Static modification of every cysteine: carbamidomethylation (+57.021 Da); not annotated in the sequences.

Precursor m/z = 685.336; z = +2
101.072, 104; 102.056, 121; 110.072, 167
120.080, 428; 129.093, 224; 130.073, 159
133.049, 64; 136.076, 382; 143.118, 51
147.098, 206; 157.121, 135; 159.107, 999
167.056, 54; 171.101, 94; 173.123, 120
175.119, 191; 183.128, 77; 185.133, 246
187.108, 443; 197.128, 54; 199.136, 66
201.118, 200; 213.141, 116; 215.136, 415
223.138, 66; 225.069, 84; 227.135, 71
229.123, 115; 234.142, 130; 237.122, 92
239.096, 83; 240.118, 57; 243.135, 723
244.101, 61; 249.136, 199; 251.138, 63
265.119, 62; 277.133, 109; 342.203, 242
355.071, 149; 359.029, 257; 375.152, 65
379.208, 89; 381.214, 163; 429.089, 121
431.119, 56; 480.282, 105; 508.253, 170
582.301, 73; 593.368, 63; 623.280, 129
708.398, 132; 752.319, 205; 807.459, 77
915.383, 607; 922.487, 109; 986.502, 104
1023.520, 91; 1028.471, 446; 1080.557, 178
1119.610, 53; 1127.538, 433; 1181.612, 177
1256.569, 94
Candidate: IEVLYEDEGFR - 99%
Modifications: none
Chemical formula: C62H92N14O21
Calculated monoisotopic mass: 1368.6561 Da
Intensity explained: 36%
Backbone bonds with an ion: 8 of 10
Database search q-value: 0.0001
Source protein: 26S proteasome non-ATPase regulatory subunit 1 (PSMD1, Q99460)
Protein's organism: Homo sapiens
Peak identities: Imm-E 102.056, Imm-F 120.080, Imm-Y 136.076, y1+ 175.119, b2+ 243.135, b3+ 342.203, y3+ 379.208, y4+ 508.253, y5+ 623.280, y6+ 752.319, y7+ 915.383, y8+ 1028.471, y9+ 1127.538

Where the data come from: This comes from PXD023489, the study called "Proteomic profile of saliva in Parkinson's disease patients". Organism of origin: Homo sapiens. Recorded for this sample: material: saliva. Peptides were generated by digestion with trypsin. Instrument for these spectra: Q Exactive.